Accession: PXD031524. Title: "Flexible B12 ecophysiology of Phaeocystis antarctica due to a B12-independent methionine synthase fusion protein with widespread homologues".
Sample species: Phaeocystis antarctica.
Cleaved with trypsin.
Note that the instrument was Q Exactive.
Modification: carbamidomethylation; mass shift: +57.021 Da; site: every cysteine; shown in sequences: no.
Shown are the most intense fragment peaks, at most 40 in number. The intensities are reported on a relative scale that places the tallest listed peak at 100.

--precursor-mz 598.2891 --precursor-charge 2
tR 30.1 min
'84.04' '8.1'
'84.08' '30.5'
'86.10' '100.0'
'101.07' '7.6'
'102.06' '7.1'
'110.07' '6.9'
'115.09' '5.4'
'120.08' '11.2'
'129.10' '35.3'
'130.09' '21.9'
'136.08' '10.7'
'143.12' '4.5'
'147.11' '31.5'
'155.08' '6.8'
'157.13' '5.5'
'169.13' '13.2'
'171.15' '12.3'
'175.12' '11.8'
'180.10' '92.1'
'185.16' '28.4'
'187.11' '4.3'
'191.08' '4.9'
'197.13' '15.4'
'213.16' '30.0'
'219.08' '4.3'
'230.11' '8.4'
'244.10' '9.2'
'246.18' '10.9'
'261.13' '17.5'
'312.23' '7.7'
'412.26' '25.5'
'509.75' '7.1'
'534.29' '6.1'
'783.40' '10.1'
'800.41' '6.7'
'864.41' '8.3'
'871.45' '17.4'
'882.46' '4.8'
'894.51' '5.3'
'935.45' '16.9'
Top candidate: LM(ox)ADM(ox)ENLVK [highly likely, 90%]
Modifications: oxidation on M2 and oxidation on M5
Precursor error: +1.0 ppm
Bonds covered: 4 of 9
Neutral mass: 1194.564 Da
Order not shown by the fragments: L1-M2, D4-L8
Fragment assignments: 84.04 (E-H2O immonium), 84.08 (K-NH3 immonium), 86.10 (L/I immonium), 102.06 (E immonium), 129.10 (y1-H2O), 130.09 (y1-NH3), 147.11 (y1), 197.13 (b2-CH4SO), 246.18 (y2), 261.13 (b2), 800.41 (y7-CH4SO), 864.41 (y7), 871.45 (y8-CH4SO), 935.45 (y8)